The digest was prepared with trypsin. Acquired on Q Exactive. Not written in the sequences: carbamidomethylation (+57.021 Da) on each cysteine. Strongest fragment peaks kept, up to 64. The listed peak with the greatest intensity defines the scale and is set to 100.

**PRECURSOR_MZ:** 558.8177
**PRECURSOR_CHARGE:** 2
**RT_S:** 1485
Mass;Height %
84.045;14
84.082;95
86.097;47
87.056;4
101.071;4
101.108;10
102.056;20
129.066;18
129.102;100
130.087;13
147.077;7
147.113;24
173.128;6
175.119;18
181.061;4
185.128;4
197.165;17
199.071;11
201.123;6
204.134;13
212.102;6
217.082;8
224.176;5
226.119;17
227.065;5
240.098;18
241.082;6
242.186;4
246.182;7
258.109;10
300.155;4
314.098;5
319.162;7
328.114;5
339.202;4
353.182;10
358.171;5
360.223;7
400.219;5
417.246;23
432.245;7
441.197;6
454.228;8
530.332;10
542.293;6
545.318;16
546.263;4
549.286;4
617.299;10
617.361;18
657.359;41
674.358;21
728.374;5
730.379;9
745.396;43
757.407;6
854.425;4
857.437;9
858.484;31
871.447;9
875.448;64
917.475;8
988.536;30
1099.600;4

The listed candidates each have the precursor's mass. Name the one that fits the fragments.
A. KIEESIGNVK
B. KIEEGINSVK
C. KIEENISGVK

Answer: A
Compare the matched b and y ions: 11 for A, 7 for B and 7 for C.

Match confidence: near certain
Explained peaks: y1-H2O (129.10) | imm. K-NH3 (84.08) | y8 (875.45) | imm. L/I (86.10) | y9 (988.54) | y1 (147.11) | y4 (417.25) | imm. E (102.06) | y6 (617.36) | imm. E-H2O (84.05) | y1-NH3 (130.09) | a1 (101.11) | y5 (530.33) | b8 (871.45) | y8-H2O (857.44) | y2 (246.18) | y3 (360.22) | b7 (757.41) | y4-NH3 (400.22) | b2-H2O (224.18) | b2 (242.19) | b8-NH3 (854.43) | imm. N (87.06)